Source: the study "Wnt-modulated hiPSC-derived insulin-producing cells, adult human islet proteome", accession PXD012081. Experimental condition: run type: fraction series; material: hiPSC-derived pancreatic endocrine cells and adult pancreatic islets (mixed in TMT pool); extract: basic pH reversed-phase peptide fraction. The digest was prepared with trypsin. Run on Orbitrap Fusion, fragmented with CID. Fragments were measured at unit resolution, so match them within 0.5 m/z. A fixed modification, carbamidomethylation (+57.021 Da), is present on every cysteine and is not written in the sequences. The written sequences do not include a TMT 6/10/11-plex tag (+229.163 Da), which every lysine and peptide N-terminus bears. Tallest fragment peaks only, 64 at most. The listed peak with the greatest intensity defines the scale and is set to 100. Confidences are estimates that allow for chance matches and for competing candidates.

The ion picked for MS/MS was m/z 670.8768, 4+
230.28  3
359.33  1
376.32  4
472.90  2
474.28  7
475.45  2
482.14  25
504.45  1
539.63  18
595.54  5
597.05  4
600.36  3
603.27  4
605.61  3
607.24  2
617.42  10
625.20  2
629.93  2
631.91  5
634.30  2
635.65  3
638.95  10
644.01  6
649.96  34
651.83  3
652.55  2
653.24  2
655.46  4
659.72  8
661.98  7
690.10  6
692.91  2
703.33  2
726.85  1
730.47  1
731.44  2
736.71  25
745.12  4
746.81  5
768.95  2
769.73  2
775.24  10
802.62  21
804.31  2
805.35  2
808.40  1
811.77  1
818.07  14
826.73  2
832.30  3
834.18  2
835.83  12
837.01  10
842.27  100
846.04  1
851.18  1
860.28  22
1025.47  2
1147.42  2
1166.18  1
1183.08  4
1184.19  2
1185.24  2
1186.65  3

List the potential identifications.
#1 EDTQEKLGEDDKTQK: 0.99

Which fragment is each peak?
376.32 -> y1; 482.14 -> y4^2+; 539.63 -> y5^2+; 597.05 -> y6^2+; 690.10 -> y8^2+; 617.42 -> y10^3+; 775.24 -> y14^3+; 474.28 -> b2; 832.30 -> b5; 595.54 -> b6^2+; 651.83 -> b7^2+; 745.12 -> b9^2+; 802.62 -> b10^2+; 860.28 -> b11^2+; 736.71 -> y13^3+ or b9-17^2+; 475.45 -> b2 iso1